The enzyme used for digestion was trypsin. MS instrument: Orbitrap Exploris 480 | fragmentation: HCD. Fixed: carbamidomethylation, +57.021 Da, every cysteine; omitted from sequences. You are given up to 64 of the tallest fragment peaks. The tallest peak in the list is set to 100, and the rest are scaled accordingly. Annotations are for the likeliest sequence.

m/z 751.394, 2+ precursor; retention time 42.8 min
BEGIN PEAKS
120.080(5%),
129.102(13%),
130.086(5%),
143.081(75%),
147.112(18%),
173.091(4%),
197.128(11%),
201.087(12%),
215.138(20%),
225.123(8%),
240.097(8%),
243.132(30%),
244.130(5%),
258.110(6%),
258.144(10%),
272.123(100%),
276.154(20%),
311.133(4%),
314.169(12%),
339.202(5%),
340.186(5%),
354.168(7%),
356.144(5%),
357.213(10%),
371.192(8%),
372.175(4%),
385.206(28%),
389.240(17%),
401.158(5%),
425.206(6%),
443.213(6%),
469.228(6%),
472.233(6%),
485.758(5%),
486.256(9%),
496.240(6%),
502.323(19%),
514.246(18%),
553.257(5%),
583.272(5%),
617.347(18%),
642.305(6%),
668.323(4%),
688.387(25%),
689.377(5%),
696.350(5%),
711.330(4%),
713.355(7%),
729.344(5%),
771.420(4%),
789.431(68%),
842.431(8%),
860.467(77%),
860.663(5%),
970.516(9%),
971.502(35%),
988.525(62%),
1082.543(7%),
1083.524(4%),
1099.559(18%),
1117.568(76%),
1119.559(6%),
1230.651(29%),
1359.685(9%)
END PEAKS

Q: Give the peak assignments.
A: y_1+ +K 147.112, y_2+ +E 276.154, y_3+ +I 389.240, y_4+ +L 502.323, y_5+ +D 617.347, y_6+ +A 688.387, y_7+ +T 789.431, y_8+ +A 860.467, y_9+ +Q 988.525, y_10+ +E 1117.568, y_11+ +L 1230.651, y_12+ +E 1359.685, b_2+ +AA 143.081, b_3+ +E 272.123, b_4+ +L 385.206, b_5+ +E 514.246, b_6+ +Q 642.305, y_1-H2O+ 129.102, y_1-NH3+ 130.086, y_2-H2O+ 258.144, y_7-H2O+ 771.420, y_9-H2O+ 970.516, y_9-NH3+ 971.502, y_9-H2O++ 485.758, y_9-NH3++ 486.256, y_10-H2O+ 1099.559, b_5-H2O+ 496.240, a_3+ 244.130, a_4+ 357.213, int(AT) 173.091, int(AE) 201.087, int(EL-CO) 215.138, int(EL-H2O) 225.123, int(EL) 243.132, int(AEL) 314.169, int(LEQ) 371.192, int(ELE) 372.175, int(AELE) 443.213

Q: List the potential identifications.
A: AAELEQATADLIEK
How sure: confident, 99%

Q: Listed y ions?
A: y1, y2, y3, y4, y5, y6, y7, y8, y9, y10, y11 and y12.

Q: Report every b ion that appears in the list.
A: b2, b3, b4, b5 and b6.

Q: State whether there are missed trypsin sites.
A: No site was missed.

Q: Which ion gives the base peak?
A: m/z 272.123 is b_3+: the first 3 residues (AAE), charge 1+.